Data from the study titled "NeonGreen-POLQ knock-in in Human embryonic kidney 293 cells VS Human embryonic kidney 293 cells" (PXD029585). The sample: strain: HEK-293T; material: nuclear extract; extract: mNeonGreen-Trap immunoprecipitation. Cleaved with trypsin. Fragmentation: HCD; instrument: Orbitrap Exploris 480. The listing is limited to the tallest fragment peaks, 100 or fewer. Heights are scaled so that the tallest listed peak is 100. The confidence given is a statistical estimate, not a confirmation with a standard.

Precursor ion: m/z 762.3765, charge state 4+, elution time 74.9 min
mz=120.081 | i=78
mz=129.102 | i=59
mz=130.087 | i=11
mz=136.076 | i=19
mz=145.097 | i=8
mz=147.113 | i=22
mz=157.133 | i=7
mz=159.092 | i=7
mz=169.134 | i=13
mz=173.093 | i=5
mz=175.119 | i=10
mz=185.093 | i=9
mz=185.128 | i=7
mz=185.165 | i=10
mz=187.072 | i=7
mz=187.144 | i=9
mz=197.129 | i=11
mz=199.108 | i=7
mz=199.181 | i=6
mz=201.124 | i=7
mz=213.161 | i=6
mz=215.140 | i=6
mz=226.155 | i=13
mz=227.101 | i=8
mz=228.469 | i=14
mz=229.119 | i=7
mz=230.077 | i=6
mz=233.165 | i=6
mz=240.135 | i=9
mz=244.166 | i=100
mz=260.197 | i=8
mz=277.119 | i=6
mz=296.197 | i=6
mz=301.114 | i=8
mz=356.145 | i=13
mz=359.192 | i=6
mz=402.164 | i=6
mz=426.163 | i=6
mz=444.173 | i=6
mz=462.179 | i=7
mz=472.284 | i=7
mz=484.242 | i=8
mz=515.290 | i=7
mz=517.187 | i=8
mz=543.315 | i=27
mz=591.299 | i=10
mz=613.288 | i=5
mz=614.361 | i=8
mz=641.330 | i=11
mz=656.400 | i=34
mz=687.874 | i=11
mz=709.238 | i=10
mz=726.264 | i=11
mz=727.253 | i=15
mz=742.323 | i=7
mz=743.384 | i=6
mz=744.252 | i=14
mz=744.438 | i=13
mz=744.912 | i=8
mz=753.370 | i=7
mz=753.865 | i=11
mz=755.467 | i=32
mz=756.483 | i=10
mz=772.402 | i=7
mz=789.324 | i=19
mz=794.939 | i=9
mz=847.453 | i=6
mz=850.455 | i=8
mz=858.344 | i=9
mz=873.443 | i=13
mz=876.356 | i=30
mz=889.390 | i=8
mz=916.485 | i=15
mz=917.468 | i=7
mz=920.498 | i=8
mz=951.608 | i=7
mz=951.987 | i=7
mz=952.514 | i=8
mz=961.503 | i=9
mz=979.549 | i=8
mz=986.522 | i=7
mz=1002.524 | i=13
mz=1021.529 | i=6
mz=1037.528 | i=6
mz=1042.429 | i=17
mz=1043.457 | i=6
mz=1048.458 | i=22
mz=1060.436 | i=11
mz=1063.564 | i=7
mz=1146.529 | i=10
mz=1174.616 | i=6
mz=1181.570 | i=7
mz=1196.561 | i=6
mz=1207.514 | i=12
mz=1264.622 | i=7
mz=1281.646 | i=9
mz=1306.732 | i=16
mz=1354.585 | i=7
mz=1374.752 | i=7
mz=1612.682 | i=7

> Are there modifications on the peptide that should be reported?
No.

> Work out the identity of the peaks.
147.113 is y1, 244.166 is y2, 359.192 is y3, 472.284 is y4, 543.315 is y5, 656.400 is y6, 755.467 is y7, 1306.732 is y12, 920.498 is y16^2, 1037.528 is y18^2, 789.324 is b7, 876.356 is b8, 1060.436 is b10, 1207.514 is b11, 1354.585 is b12, 742.323 is b13^2, 1612.682 is b14, 1048.458 is b18^2, 1146.529 is b20^2, 129.102 is y1-H2O, 130.087 is y1-NH3, 226.155 is y2-H2O, 858.344 is b8-H2O, 1042.429 is b10-H2O, 157.133 is internal LA-CO, 169.134 is internal PV-CO, 185.093 is internal SP, 185.128 is internal LA, 185.165 is internal VL-CO, 197.129 is internal PV, 199.108 is internal PE-CO, 201.124 is internal LD-CO, 213.161 is internal VL, 227.101 is internal PE, 229.119 is internal LD, 277.119 is internal FE, 296.197 is internal PVV, 356.145 is internal PEE, 484.242 is internal EEKP, 120.081 is imm(F)

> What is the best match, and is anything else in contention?
KLDDDSDSPSFFEEKPEEPVVLALDPK
Confidence: 0.99